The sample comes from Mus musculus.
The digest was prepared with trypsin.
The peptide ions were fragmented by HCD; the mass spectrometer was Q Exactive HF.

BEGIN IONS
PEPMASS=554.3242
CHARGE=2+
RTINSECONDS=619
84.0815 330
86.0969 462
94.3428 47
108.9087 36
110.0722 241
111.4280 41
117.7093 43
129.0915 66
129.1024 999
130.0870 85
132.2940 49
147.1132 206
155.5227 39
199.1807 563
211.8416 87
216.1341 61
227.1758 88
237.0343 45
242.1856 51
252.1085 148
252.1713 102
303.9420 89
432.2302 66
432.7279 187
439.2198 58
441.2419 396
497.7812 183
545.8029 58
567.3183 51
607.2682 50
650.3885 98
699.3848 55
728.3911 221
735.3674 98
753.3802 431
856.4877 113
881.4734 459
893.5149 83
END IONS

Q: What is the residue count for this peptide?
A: Residues: 9.

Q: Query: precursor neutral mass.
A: From (m/z − 1.00728) × 2 we get 1106.634 Da.

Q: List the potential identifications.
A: LIKGEKYEK
Certainty: 99%

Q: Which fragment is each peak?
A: 147.1132 -> y1 | 439.2198 -> y3 | 567.3183 -> y4 | 753.3802 -> y6 | 881.4734 -> y7 | 441.2419 -> y7^2 | 497.7812 -> y8^2 | 227.1758 -> b2 | 129.1024 -> y1-H2O | 130.0870 -> y1-NH3 | 735.3674 -> y6-H2O | 432.7279 -> y7-NH3^2 | 199.1807 -> a2 | 242.1856 -> int. IK | 84.0815 -> K-NH3 immonium | 86.0969 -> L/I immonium

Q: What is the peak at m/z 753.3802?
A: At m/z 753.3802 the ion is y6, which denotes the last 6 residues (GEKYEK), charge 1+.

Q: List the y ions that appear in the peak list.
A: y1, y3, y4, y6, y7 and y8.

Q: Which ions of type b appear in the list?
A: b2.

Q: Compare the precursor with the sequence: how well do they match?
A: We calculate m/z 554.3241, so the error is +0.3 ppm.